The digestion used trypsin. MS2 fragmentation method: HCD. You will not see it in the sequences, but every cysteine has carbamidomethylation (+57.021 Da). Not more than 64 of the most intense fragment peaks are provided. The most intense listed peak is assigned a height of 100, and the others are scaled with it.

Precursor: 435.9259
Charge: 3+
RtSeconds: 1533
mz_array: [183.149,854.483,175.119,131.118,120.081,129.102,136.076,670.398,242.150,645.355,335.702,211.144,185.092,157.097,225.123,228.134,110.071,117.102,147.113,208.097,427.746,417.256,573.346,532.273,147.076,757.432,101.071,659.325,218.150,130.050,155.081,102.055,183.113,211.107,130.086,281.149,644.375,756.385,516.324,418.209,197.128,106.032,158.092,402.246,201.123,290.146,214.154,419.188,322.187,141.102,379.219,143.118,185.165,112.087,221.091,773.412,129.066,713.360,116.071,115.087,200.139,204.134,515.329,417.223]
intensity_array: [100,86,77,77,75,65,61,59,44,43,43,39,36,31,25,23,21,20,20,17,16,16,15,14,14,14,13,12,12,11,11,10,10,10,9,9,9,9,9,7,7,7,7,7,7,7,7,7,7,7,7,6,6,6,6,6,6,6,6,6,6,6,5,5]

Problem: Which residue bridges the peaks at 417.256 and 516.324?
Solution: A gap of 99.068 fits valine (V), residue mass 99.068.

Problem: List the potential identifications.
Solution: LQPLPSPGVGGKR
Match confidence: 0.99

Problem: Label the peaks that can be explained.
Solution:
mz,ion
175.12,y(1)
417.26,y(4)
516.32,y(5)
573.35,y(6)
670.40,y(7)
335.70,y(7)(2+)
757.43,y(8)
379.22,y(8)(2+)
854.48,y(9)
427.75,y(9)(2+)
242.15,b(2)
158.09,y(1)-NH3
225.12,b(2)-NH3
773.41,b(8)-NH3
214.15,a(2)
101.07,imm Q
112.09,imm R-NH3

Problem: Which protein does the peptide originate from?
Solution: Collagen alpha-3(VI) chain (COL6A3, P12111), residues 1220 to 1232.

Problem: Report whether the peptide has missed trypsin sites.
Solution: 1 skipped, after K12.

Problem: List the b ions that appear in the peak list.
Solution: b2.